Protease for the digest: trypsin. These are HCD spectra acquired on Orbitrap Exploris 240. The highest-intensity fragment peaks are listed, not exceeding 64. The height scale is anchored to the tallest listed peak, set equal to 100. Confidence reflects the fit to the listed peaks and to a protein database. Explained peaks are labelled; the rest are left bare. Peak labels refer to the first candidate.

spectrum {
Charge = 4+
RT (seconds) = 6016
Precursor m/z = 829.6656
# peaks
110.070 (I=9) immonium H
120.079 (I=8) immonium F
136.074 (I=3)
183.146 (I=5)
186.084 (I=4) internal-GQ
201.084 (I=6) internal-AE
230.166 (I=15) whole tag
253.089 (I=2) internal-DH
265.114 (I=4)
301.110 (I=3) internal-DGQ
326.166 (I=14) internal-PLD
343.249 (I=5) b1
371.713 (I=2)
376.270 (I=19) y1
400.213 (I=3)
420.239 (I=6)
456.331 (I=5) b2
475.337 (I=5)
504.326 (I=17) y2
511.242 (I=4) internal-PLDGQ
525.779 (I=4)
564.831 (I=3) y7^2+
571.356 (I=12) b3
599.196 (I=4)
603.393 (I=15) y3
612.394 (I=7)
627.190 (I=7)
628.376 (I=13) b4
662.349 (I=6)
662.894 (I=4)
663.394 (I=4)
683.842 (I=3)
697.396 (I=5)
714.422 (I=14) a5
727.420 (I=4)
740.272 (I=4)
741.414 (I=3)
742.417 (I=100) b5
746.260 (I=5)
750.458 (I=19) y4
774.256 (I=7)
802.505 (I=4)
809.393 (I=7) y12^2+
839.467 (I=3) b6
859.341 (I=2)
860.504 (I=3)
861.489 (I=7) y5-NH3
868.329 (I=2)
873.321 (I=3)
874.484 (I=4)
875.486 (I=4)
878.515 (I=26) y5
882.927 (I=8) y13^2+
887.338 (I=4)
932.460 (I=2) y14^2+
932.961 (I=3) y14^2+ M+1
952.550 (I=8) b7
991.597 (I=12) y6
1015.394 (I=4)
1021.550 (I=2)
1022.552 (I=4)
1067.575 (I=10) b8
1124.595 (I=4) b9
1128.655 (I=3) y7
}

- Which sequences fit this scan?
  1) [TMT6plex]-LLDGNPLDGQAEVFGSDDDHIQFVQK[TMT6plex] - 99%

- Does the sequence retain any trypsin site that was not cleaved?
  Zero missed sites.

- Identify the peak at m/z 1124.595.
  Peak m/z 1124.595 -> b9: the first 9 residues (LLDGNPLDG), charge 1+.

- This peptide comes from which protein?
  Influenza virus NS1A-binding protein homolog (Ivns1abp, Q920Q8), residues 231 to 256.

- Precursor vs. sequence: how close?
  Error in ppm: -14.8 (calculated m/z 829.6779).